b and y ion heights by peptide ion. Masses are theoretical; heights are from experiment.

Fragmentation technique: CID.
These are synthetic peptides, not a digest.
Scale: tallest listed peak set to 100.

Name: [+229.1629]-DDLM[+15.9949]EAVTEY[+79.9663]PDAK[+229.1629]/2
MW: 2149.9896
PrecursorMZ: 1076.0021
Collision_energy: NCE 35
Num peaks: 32
345.197 12 b1
376.276 46 y1
447.313 100 y2
460.224 33 b2
562.340 10 y3
566.760 1 y7^2
573.308 25 b3
616.294 15 y8^2
659.393 70 y4
716.334 5 y10^2
720.344 13 b4
789.852 2 y11^2
846.394 10 y12^2
849.386 27 b5
902.422 64 y5
903.907 26 y13^2
920.423 42 b6
1019.492 98 b7
1031.465 74 y6
1120.539 10 b8
1132.512 81 y7
1231.581 38 y8
1249.582 33 b9
1302.618 25 y9
1431.661 5 y10
1492.612 29 b10
1578.696 6 y11
1589.664 2 b11
1691.780 12 y12
1704.691 46 b12
1775.728 8 b13
1806.807 8 y13

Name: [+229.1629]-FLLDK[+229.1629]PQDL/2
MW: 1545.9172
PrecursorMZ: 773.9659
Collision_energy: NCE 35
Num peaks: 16
377.239 13 b1
472.240 5 y4
472.766 2 y6^2
490.323 13 b2
538.349 16 b5^2
586.876 3 b6^2
603.407 11 b3
650.905 13 b7^2
708.419 75 b8^2
718.434 100 b4
829.498 66 y5
944.525 12 y6
1057.609 10 y7
1075.692 10 b5
1170.693 9 y8
1172.744 1 b6

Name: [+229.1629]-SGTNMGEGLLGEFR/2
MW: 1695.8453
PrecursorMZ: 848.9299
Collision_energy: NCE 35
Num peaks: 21
317.202 12 b1
322.187 72 y2
374.224 7 b2
451.230 4 y3
475.271 13 b3
508.251 1 y4
734.420 14 y6
777.376 20 b6
906.419 98 b7
920.484 10 y8
963.440 45 b8
977.505 47 y9
1076.524 61 b9
1108.546 27 y10
1189.608 53 b10
1222.589 23 y11
1246.630 16 b11
1323.636 11 y12
1375.672 100 b12
1380.658 30 y13
1522.741 28 b13

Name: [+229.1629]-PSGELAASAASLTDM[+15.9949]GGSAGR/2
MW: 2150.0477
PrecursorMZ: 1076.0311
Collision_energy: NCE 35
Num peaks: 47
390.210 2 y4
414.255 6 b2
447.231 3 y5
471.276 8 b3
490.727 2 y10^2
504.252 9 y6
534.243 1 y11^2
569.761 4 y12^2
600.319 43 b4
605.280 3 y13^2
648.796 1 y14^2
651.288 51 y7
684.315 3 y15^2
713.403 33 b5
719.833 2 y16^2
766.315 9 y8
776.375 7 y17^2
784.440 46 b6
840.896 3 y18^2
855.477 48 b7
867.362 13 y9
869.407 4 y19^2
912.923 4 y20^2
942.509 43 b8
980.447 9 y10
1013.547 27 b9
1067.479 5 y11
1084.584 23 b10
1138.516 14 y12
1171.616 15 b11
1209.553 11 y13
1284.700 11 b12
1296.585 20 y14
1367.622 19 y15
1385.747 13 b13
1438.659 15 y16
1500.774 100 b14
1551.743 11 y17
1647.810 3 b15
1680.786 4 y18
1704.831 2 b16
1737.807 4 y19
1761.853 3 b17
1824.839 1 y20
1848.885 1 b18
1919.922 2 b19
1976.943 6 b20

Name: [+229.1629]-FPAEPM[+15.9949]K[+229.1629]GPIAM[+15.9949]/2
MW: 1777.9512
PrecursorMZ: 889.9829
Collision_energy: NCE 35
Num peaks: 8
377.239 67 b1
638.362 17 b7^2
674.371 100 b4
701.867 50 y11^2
771.941 67 b10^2
807.460 100 b11^2
1105.595 67 y8
1402.727 67 y11

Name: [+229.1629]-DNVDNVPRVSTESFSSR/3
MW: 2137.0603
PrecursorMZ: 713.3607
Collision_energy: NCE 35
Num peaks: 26
248.629 1 y4^2
345.197 4 b1
459.240 3 b2
558.308 4 b3
570.304 5 b8^2
583.283 11 y5
619.838 1 b9^2
626.818 5 y11^2
663.354 2 b10^2
673.335 56 b4
676.352 4 y12^2
733.373 100 y13^2
778.399 14 b12^2
787.378 13 b5
790.887 2 y14^2
813.374 6 y7
821.915 8 b13^2
840.421 3 y15^2
886.447 10 b6
895.450 6 b14^2
897.442 14 y16^2
900.406 5 y8
938.966 6 b15^2
982.482 8 b16^2
983.500 3 b7
999.474 6 y9

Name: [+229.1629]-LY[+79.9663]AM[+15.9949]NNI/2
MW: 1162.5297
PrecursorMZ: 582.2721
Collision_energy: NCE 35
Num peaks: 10
246.145 29 y2
343.254 21 b1
360.188 29 y3
507.223 43 y4
586.284 7 b2
657.321 29 b3
804.356 100 b4
821.290 14 y6
918.399 93 b5
1032.442 21 b6

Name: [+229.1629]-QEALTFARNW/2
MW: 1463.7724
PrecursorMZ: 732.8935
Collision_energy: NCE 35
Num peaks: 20
319.140 3 y2
358.229 27 b1
475.241 5 y3
487.271 51 b2
489.761 3 y8^2
546.278 9 y4
554.283 2 y9^2
558.308 32 b3
573.827 93 b8^2
630.849 100 b9^2
671.393 40 b4
693.347 22 y5
772.440 26 b5
794.394 22 y6
907.478 19 y7
919.509 13 b6
978.516 45 y8
990.546 21 b7
1107.558 33 y9
1146.647 1 b8

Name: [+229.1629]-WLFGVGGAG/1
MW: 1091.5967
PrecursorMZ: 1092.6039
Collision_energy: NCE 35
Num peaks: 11
416.250 24 b1
417.209 2 y6
529.334 38 b2
564.278 2 y7
676.402 48 b3
677.362 5 y8
733.423 75 b4
832.492 100 b5
889.513 40 b6
946.535 44 b7
1017.572 62 b8

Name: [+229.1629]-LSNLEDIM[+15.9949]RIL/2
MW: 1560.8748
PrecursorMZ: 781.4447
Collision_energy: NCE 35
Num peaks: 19
343.254 8 b1
401.287 3 y3
430.286 3 b2
544.329 8 b3
548.323 4 y4
566.805 2 y9^2
610.321 2 y10^2
657.413 17 b4
659.355 52 b9^2
661.407 46 y5
715.897 41 b10^2
786.456 9 b5
901.483 100 b6
905.476 4 y7
1014.567 14 b7
1018.560 1 y8
1132.603 3 y9
1161.602 3 b8
1219.635 9 y10

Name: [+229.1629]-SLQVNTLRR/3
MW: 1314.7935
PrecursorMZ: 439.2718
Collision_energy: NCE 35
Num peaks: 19
175.119 32 y1
222.656 3 y3^2
273.180 7 y4^2
317.202 10 b1
330.201 9 y5^2
331.220 5 y2
379.735 9 y6^2
443.764 1 y7^2
444.304 7 y3
500.307 6 y8^2
545.352 10 y4
558.345 87 b3
571.348 100 b8^2
657.413 23 b4
659.395 11 y5
758.463 2 y6
771.456 7 b5
872.504 3 b6
985.588 4 b7